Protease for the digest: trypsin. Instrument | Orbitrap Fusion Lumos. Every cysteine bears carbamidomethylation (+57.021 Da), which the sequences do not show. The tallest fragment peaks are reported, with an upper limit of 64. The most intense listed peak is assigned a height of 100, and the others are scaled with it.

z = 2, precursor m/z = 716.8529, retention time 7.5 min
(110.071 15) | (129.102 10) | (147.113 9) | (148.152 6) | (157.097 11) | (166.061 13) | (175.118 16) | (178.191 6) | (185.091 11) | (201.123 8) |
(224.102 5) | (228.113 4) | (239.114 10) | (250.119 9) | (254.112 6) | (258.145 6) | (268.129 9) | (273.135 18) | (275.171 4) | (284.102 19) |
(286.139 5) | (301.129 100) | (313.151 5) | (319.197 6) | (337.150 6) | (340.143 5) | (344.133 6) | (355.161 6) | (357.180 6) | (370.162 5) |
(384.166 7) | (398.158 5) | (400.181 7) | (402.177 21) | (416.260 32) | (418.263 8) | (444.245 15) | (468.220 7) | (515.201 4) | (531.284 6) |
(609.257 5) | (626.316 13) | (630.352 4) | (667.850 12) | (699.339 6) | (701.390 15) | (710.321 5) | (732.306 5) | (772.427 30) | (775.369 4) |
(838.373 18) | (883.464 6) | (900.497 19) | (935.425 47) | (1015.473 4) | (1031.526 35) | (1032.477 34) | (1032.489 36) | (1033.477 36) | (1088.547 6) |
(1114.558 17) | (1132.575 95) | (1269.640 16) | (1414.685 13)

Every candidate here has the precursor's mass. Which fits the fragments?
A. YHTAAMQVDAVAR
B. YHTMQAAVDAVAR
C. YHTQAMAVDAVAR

Choice B, YHTMQAAVDAVAR. Compare the matched b and y ions: 9 for A, 13 for B and 11 for C.

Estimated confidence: confident
Assigned peaks: 175.12 [y1 +R]; 416.26 [y4 +AVA]; 531.28 [y5 +D]; 630.35 [y6 +V]; 701.39 [y7 +A]; 772.43 [y8 +A]; 900.50 [y9 +Q]; 1031.53 [y10 +M]; 1132.58 [y11 +T]; 1269.64 [y12 +H]; 301.13 [b2 +YH]; 402.18 [b3 +T]; 732.31 [b6 +MQA]; 883.46 [y9-NH3]; 1114.56 [y11-H2O]; 626.32 [y12-H2O++]; 384.17 [b3-H2O]; 515.20 [b4-H2O]; 273.14 [a2]; 239.11 [internal HT]; 286.14 [internal AVD]; 110.07 [Imm-H]